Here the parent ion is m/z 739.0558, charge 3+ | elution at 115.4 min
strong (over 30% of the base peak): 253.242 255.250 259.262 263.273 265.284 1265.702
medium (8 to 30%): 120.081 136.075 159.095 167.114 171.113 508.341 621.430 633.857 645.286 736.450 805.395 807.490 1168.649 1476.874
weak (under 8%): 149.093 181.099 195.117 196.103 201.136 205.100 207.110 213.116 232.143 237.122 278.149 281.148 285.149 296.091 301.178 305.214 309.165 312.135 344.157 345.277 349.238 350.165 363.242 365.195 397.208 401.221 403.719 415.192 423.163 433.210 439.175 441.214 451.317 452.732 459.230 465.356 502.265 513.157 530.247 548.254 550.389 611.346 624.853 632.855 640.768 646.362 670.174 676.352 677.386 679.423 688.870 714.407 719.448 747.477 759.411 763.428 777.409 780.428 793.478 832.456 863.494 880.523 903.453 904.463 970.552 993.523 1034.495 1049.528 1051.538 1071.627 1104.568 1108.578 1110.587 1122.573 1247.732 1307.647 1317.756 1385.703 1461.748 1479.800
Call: (tmtpro)-NEQEVFAWNNEVK(tmtpro)
Reliability: probable
PTMs: a TMTpro tag on the N-terminus and a TMTpro tag on K13
Elemental formula: C87[13C]14H153N21[15N]4O30
Share of listed intensity explained: 9%
Cleavages seen: 9 of 12
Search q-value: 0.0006
Stretches of unproven order: N1-Q3, W8-N9
Fragment assignments: 120.081 is imm. F | 305.214 is intact tag | 451.317 is y1 | 550.389 is y2 | 676.352 is b3 | 679.423 is y3 | 793.478 is y4 | 805.395 is b4 | 904.463 is b5 | 1034.495 is b6-NH3 | 1051.538 is b6 | 1104.568 is b7-H2O | 1122.573 is b7

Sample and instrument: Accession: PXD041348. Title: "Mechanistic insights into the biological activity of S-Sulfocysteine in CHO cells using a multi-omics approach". Material from Cricetulus griseus was analysed. Experimental condition: run type: fraction series; strain: CHO-K1 GS; material: cells; extract: tryptic peptides, high pH reversed-phase fraction; fraction: fraction 2. Proteins were subjected to digestion with trypsin. The instrument in this experiment was timsTOF Pro.